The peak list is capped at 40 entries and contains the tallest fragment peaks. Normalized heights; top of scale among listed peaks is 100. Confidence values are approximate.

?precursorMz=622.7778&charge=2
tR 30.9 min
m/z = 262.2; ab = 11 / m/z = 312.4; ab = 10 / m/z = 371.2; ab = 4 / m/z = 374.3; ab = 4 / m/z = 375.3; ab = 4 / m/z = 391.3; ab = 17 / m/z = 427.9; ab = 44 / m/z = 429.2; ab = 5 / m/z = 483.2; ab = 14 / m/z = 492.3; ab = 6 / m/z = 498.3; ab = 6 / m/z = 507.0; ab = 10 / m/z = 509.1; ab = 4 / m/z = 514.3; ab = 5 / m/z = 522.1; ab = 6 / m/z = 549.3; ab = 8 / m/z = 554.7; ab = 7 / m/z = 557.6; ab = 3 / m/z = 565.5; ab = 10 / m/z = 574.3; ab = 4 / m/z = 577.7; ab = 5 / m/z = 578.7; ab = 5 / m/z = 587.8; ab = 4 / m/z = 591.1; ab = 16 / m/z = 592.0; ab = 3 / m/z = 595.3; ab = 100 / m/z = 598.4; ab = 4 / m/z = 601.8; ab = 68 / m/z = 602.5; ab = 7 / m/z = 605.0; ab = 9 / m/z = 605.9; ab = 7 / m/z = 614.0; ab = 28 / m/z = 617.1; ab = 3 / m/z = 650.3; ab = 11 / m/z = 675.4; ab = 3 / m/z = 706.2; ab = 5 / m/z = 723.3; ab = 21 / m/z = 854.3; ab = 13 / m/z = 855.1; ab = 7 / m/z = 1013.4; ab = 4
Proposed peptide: FNEMQPGEHR, 99%
Modified residues: none | Formula: C52H77N17O17S | Calculated mass: 1243.5404 Da | Error: +0.5 ppm | Matched intensity: 59% | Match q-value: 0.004 | Protein's organism: Paratrimastix pyriformis | Precursor neutral mass: 1243.541 Da | Order taken from the database: G7-E8, H9-R10
Peak labels: {"b2": 262.2, "y2": 312.4, "b3-NH3": 374.3, "b3": 391.3, "y7^2": 427.9, "y8-H2O^2": 483.2, "y8^2": 492.3, "y4": 498.3, "b4": 522.1, "y9^2": 549.3, "y5": 595.3, "parent-H2O^2": 614.0, "b5": 650.3, "y6": 723.3, "y7": 854.3}

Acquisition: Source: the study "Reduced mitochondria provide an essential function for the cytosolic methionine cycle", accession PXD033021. The specimen is from Paratrimastix pyriformis. Sample conditions: material: cells; tmt channels: differential centrifugation subcellular fractions (LOPIT). Proteins were digested with trypsin. The spectra come from Orbitrap Fusion, and fragmentation was by CID. MS2 resolution: low (0.5 m/z tolerance).